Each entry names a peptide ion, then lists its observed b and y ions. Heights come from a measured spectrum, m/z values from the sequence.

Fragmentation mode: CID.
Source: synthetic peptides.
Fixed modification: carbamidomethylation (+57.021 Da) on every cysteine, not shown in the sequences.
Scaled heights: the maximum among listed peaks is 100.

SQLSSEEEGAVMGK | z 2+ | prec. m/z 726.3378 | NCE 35
204.134 1 y2
216.098 17 b2
329.182 22 b3
335.175 37 y3
416.214 13 b4
434.243 31 y4
503.246 2 b5
505.280 8 y5
562.302 30 y6
618.792 18 y12(2+)
632.289 8 b6
682.822 5 y13(2+)
691.344 24 y7
761.331 6 b7
820.387 32 y8
890.374 12 b8
947.395 4 b9
949.430 27 y9
1018.432 24 b10
1036.462 51 y10
1117.501 45 b11
1123.494 100 y11
1236.578 75 y12
1248.541 31 b12
1305.563 5 b13

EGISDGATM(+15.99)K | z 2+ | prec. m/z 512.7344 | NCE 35
147.113 5 y1
187.071 8 b2
294.148 16 y2
300.155 13 b3
363.160 13 y7(2+)
387.187 7 b4
395.196 66 y3
419.702 65 y8(2+)
448.213 6 y9(2+)
466.233 40 y4
502.214 12 b5
523.254 95 y5
630.273 16 b7
638.281 66 y6
725.313 100 y7
838.398 3 y8
878.356 4 b9
895.419 2 y9

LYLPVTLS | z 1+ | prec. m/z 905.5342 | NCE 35
277.155 1 b2
320.182 2 y3
390.239 3 b3
516.303 83 y5
586.360 24 b5
629.387 20 y6
687.408 48 b6
800.492 100 b7

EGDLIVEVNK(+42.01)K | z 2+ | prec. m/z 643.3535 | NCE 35
302.098 5 b3
317.218 3 y2
415.182 6 b4
431.261 30 y3
528.266 31 b5
530.330 21 y4
627.335 16 b6
659.372 54 y5
756.377 9 b7
758.441 100 y6
855.446 13 b8
871.525 23 y7
969.489 1 b9
984.609 4 y8
1139.594 4 b10

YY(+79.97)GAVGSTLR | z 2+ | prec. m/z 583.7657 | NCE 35
175.119 2 y1
288.203 3 y2
389.251 8 y3
407.100 44 b2
464.122 13 b3
476.283 10 y4
533.304 100 y5
535.159 40 b4
632.373 44 y6
634.227 30 b5
691.249 3 b6
703.410 8 y7
760.431 81 y8
778.281 1 b7
992.412 1 b9
1003.461 8 y9

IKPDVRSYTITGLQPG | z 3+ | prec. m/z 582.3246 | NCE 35
173.092 4 y2
666.370 2 b12(2+)
722.912 6 b13(2+)
752.394 1 y14(2+)
786.941 100 b14(2+)

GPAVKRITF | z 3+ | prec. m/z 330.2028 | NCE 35
155.081 6 b2
166.086 2 y1
382.245 4 y6(2+)
412.261 3 b8(2+)
417.763 100 y7(2+)
466.290 3 y8(2+)

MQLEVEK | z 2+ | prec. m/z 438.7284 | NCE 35
147.113 1 y1
260.106 33 b2
276.155 2 y2
373.190 9 b3
375.224 4 y3
502.233 2 b4
504.266 11 y4
601.301 2 b5
617.350 100 y5
730.344 3 b6
745.409 23 y6

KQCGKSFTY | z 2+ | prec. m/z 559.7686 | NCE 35
182.081 17 y1
237.610 4 b4(2+)
257.161 12 b2
283.129 48 y2
345.174 2 b6(2+)
417.191 20 b3
418.708 11 b7(2+)
430.197 6 y3
431.692 5 y7(2+)
469.232 100 b8(2+)
474.213 11 b4
495.721 35 y8(2+)
517.229 6 y4
602.308 46 b5
645.324 7 y5
689.340 5 b6
702.346 29 y6
836.408 42 b7
862.376 78 y7
937.456 10 b8
990.435 54 y8

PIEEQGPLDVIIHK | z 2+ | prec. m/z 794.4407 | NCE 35
284.172 12 y2
340.187 15 b3
397.256 13 y3
467.790 1 y8(2+)
469.229 21 b4
510.340 16 y4
560.330 2 y10(2+)
597.288 29 b5
609.408 29 y5
624.851 2 y11(2+)
654.309 10 b6
689.372 21 y12(2+)
721.388 36 b13(2+)
724.435 14 y6
745.914 11 y13(2+)
751.362 13 b7
837.519 3 y7
864.446 7 b8
934.572 46 y8
979.473 27 b9
991.594 100 y9
1078.542 15 b10
1119.652 18 y10
1191.626 18 b11
1248.695 24 y11
1304.710 27 b12
1377.737 17 y12
1441.769 4 b13

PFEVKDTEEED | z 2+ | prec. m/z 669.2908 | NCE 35
245.128 29 b2
263.087 5 y2
358.684 2 b6(2+)
374.171 23 b3
392.130 4 y3
409.208 1 b7(2+)
433.175 1 y7(2+)
473.239 22 b4
521.173 7 y4
538.251 14 b9(2+)
547.230 3 y9(2+)
601.334 9 b5
602.772 100 b10(2+)
620.764 8 y10(2+)
622.220 10 y5
716.361 9 b6
737.247 5 y6
817.409 10 b7
865.342 23 y7
946.452 26 b8
964.411 29 y8
1075.494 43 b9
1093.453 44 y9
1204.537 2 b10
1240.522 10 y10